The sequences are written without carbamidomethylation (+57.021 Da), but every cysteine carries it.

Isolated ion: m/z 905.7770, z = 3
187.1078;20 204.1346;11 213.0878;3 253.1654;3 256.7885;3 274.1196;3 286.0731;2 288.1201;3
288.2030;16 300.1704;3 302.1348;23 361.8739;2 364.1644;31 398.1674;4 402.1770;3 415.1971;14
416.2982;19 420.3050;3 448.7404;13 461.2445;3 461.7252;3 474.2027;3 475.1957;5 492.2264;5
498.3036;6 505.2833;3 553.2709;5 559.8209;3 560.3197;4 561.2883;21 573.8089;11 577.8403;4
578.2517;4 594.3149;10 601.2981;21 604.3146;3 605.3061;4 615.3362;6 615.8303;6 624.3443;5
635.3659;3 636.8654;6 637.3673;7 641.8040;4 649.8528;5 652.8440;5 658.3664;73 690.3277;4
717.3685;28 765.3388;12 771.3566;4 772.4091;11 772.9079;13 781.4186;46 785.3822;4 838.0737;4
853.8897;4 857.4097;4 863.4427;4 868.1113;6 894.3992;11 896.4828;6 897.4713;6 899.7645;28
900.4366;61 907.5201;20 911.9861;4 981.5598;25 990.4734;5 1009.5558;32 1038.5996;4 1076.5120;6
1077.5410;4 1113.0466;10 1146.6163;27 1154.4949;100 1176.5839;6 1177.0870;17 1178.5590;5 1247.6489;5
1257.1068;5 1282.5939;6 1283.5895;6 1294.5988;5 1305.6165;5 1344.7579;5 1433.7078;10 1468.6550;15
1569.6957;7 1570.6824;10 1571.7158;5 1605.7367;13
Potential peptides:
1. DLIRHFNIHTGEKPYECLQCGK (0.99)
Modified residues: only the fixed ones
Elemental formula: C118H183N35O35S2
Theoretical neutral mass: 2714.3057 Da
Mass error: +1.3 ppm
Matched intensity: 52%
Backbone bonds with an ion: 14 of 21
Protein: Zinc finger protein 460 (ZNF460, Q14592)
Precursor neutral mass: 2714.309 Da
Order not fixed by the main ion series: D1-R4, F6-N7, P14-E16, G21-K22
Fragment ions: 204.1346 = y2; 364.1644 = y3; 492.2264 = y4; 605.3061 = y5; 765.3388 = y6; 1154.4949 = y9; 1282.5939 = y10; 641.8040 = y10++; 1468.6550 = y12; 1569.6957 = y13; 853.8897 = y14++; 498.3036 = b4; 635.3659 = b5; 896.4828 = b7; 448.7404 = b7++; 1009.5558 = b8; 505.2833 = b8++; 1146.6163 = b9; 573.8089 = b9++; 1247.6489 = b10; 624.3443 = b10++; 652.8440 = b11++; 1433.7078 = b12; 717.3685 = b12++; 781.4186 = b13++; 1176.5839 = b19++; 187.1078 = y2-NH3; 475.1957 = y4-NH3; 1178.5590 = y19-H2O++; 615.3362 = b10-H2O++; 615.8303 = b10-NH3++; 772.4091 = b13-H2O++; 772.9079 = b13-NH3++; 981.5598 = a8; 899.7645 = precursor-H2O+++; 274.1196 = CL internal; 288.1201 = TGE internal; 1283.5895 = y10 M+1

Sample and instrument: The biological material was derived from Homo sapiens. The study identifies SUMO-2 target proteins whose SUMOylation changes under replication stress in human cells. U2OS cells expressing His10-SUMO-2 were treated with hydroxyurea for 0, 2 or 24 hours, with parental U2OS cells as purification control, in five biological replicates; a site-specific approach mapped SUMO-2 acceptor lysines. Sample details: strain: U2OS; treatment: untreated; time: 0 h; extract: His10-SUMO-2 conjugate purification (denaturing). Proteolytic enzyme: trypsin. Ion dissociation was performed by HCD.